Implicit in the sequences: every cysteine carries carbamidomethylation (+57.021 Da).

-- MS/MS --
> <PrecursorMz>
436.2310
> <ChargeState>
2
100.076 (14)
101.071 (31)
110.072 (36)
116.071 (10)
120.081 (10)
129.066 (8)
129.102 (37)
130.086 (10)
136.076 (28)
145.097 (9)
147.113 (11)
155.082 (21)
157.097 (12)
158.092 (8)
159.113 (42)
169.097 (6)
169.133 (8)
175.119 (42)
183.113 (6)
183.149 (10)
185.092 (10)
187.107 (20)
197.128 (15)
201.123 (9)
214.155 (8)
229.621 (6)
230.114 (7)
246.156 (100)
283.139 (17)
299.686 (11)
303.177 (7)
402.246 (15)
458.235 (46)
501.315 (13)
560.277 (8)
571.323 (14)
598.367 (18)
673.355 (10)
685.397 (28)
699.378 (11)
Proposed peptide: ATQIPDAR
Confidence: 0.90
Chemical formula: C36H62N12O13
Error: -9.7 ppm
Intensity explained: 42%
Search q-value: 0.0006
Assignments: [(101.071, "Q immonium"), (145.097, "a2+"), (155.082, "b2-H2O+"), (158.092, "y1-NH3+"), (175.119, "y1+"), (229.621, "y4++"), (246.156, "y2+"), (283.139, "b3-H2O+"), (458.235, "y4+"), (571.323, "y5+"), (699.378, "y6+")]

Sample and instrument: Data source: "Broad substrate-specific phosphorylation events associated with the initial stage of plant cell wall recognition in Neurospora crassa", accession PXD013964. The sample derives from Neurospora crassa. Sample details: strain: FGSC 2489; genotype: wild type; medium: Vogel's salts, pre-grown on 2% sucrose; treatment: glucomannodextrins; dose: 2 mM; time: 2 minute. Digested with trypsin. Data were collected on Q Exactive.